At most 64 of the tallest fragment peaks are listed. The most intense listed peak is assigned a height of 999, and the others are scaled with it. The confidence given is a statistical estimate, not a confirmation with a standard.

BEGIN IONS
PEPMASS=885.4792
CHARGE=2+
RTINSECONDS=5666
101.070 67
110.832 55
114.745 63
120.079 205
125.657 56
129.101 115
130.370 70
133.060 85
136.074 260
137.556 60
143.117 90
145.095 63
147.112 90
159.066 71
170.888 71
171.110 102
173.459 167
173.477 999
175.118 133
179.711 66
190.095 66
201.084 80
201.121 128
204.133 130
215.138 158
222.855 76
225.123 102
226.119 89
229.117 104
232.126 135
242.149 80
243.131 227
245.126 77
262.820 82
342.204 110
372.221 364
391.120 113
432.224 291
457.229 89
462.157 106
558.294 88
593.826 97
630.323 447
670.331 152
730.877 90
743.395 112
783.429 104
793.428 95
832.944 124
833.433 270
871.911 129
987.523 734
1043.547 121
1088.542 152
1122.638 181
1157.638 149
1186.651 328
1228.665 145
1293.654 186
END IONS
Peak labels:
y1 +K: 147.112
y2 +G: 204.133
y4 +PM: 432.224
y6 +PT: 630.323
y9 +PFL: 987.523
y11 +GI: 1157.638
y12 +A: 1228.665
b2 +EL: 243.131
b3 +V: 342.204
b7: 670.331
y1-H2O: 129.101
b2-H2O: 225.123
a2: 215.138
AGI internal: 242.149
F immonium: 120.079
First choice: ELVEAAGIPFLPTPMGK
Probability correct: 0.99
Elemental formula: C82H132N18O23S | Error: +0.3 ppm | Share of listed intensity explained: 34% | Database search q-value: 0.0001 | Species: Labeo rohita | Residues whose order the peaks leave open: E1-L2, E4-A5, P9-L11, P12-T13, P14-M15

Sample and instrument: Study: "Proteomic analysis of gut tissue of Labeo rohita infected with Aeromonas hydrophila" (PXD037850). The biological material was derived from Labeo rohita. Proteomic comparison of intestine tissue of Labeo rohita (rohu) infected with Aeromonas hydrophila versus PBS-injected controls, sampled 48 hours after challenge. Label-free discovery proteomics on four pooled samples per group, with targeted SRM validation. Sample details: material: intestine tissue; treatment: vehicle (PBS injection); time: 48 hours post infection. The digestion used trypsin. Instrument: Orbitrap Fusion (fragmentation by HCD).